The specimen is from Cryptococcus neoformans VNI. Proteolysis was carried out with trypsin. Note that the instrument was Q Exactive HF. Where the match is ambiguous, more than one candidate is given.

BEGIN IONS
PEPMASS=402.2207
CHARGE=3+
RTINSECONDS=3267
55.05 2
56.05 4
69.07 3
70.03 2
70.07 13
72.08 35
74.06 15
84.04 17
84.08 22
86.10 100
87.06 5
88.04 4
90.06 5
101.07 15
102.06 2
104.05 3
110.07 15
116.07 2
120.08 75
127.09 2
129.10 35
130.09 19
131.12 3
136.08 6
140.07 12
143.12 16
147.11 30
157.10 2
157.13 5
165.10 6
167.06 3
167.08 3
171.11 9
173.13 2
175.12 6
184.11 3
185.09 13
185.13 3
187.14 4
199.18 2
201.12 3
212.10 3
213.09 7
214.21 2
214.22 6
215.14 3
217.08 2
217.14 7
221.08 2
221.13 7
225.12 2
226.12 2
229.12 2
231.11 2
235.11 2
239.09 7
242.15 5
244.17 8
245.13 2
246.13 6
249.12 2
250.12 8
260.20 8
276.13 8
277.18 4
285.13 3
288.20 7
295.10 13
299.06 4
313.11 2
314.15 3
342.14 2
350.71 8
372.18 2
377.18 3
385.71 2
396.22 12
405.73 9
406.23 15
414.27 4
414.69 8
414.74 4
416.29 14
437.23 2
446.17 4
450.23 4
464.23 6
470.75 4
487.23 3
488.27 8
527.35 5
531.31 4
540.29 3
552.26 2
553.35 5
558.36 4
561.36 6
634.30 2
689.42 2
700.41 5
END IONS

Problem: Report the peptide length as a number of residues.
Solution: It contains 10 residues.

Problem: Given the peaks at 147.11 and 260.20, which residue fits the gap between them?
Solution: The gap amounts to 113.09; the matching residue is leucine or isoleucine (L/I) at residue mass 113.08.

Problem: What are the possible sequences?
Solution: QTFQFHGVIK
Estimated probability: 0.99

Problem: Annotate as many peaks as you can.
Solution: L/I immonium 86.10, F immonium 120.08, V immonium 72.08, y1-H2O 129.10, y1 147.11, K-NH3 immonium 84.08, y1-NH3 130.09, Q-NH3 immonium 84.04, y1(2+) 74.06, H immonium 110.07, y7-NH3(2+) 406.23, a1 101.07, y4 416.29, precursor-H2O(3+) 396.22, int FQ 276.13, b7-H2O(2+) 414.69, y6(2+) 350.71, y2 260.20, y8(2+) 488.27, int TF-CO 221.13, b2-NH3 213.09, b8-H2O(2+) 464.23, y6 700.41, y5 553.35, y5(2+) 277.18, y7(2+) 414.74, b3 377.18, b2-H2O 212.10, b4-H2O 487.23, int FH 285.13, int TF 249.12, int TF-H2O 231.11, b5-H2O 634.30, int GV 157.10

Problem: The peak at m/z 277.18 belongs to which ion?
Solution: m/z 277.18 is assigned as y5(2+), that is, the last 5 residues (HGVIK), charge 2+.